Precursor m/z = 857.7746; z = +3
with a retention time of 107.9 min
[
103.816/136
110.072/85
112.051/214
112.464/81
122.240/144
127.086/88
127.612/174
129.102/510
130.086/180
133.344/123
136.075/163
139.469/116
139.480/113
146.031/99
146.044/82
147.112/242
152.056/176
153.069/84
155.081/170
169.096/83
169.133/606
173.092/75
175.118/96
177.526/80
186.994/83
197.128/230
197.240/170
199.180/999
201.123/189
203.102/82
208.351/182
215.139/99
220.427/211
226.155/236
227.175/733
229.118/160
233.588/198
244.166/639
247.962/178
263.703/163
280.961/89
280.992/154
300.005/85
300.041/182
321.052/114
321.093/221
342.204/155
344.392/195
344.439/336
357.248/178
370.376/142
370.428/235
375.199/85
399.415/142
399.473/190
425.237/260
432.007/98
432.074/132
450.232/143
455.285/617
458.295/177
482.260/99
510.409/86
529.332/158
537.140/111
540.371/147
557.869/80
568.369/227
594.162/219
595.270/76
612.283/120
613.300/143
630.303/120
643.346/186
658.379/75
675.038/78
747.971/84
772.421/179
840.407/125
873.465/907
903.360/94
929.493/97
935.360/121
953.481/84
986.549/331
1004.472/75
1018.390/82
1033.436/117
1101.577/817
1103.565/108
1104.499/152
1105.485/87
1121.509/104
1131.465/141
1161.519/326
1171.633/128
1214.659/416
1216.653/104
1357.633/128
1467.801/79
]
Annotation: 129.102 is y1-H2O+ | 130.086 is y1-NH3+ | 147.112 is y1+ | 199.180 is a2+ | 226.155 is y2-H2O+ | 227.175 is b2+ | 244.166 is y2+ | 342.204 is internal LID | 357.248 is y3+ | 425.237 is internal PVID | 455.285 is b4+ | 458.295 is y4+ | 529.332 is y5+ | 540.371 is a5+ | 568.369 is b5+ | 658.379 is y6+ | 772.421 is y7+ | 873.465 is y8+ | 986.549 is y9+ | 1101.577 is y10+ | 1104.499 is b10+ | 1161.519 is b11+ | 1214.659 is y11+ | 1357.633 is b13+ | 1467.801 is y14+
ID: LLIDIC[Cysteinyl]GGEAGPVIDITNEATLPK
Certainty: 0.85
Mods: cysteinylation on C6 | Calculated monoisotopic mass: 2570.2972 Da | Precursor mass error: +1.9 ppm | Matched intensity: 46% | Bond coverage: 16 of 23 | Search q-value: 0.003 | Order taken from the database: I3-D4, C6-A10, P12-V13

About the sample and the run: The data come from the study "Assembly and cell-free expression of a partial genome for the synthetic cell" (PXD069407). Sample conditions: material: cell-free expression reaction (PURE system); time: 16 h at 37 °C; extract: tryptic digest. For digestion, trypsin was used. Acquired on Q Exactive.